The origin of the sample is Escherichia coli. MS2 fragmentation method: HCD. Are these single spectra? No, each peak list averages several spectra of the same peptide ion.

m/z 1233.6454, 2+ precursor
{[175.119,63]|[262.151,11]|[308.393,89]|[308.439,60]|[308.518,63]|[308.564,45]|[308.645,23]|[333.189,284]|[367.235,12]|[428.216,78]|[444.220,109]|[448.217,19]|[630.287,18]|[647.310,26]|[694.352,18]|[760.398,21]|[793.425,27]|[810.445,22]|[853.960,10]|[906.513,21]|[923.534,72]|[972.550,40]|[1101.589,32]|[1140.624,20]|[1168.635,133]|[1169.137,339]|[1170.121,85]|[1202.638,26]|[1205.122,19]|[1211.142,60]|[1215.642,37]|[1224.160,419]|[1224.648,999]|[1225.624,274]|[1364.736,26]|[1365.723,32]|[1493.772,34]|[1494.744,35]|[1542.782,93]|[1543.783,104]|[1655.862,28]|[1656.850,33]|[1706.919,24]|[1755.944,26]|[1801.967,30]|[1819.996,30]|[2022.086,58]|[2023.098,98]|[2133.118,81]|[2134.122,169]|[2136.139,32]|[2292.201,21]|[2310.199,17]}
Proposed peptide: EGTRPAVVIPTN[+0.9840]EELVIAQDASR
Posterior probability: 99%
Modifications: deamidation on N12 | Molecular formula: C105H176N30O38 | Share of listed intensity explained: 63% | Protein: Acetate kinase (ackA, P0A6A3) | Taxon: Escherichia coli
Peak identities:
m/z 175.119: y1
m/z 262.151: y2
m/z 333.189: y3
m/z 367.235: int. PAVV
m/z 428.216: int. IAQD
m/z 444.220: b4
m/z 448.217: y4
m/z 630.287: y6-NH3
m/z 647.310: y6
m/z 694.352: b7-NH3
m/z 760.398: y7
m/z 793.425: b8-NH3
m/z 810.445: b8
m/z 853.960: b16 2+
m/z 906.513: b9-NH3
m/z 923.534: b9
m/z 972.550: y9
m/z 1101.589: y10
m/z 1140.624: y21 2+
m/z 1169.137: y22 2+
m/z 1224.648: precursor-H2O 2+
m/z 1365.723: b13
m/z 1494.744: b14
m/z 1543.783: y14
m/z 1656.850: y15
m/z 1706.919: b16
m/z 1755.944: y16
m/z 1801.967: b17-H2O
m/z 1819.996: b17
m/z 2023.098: y19
m/z 2134.122: b20
m/z 2292.201: b22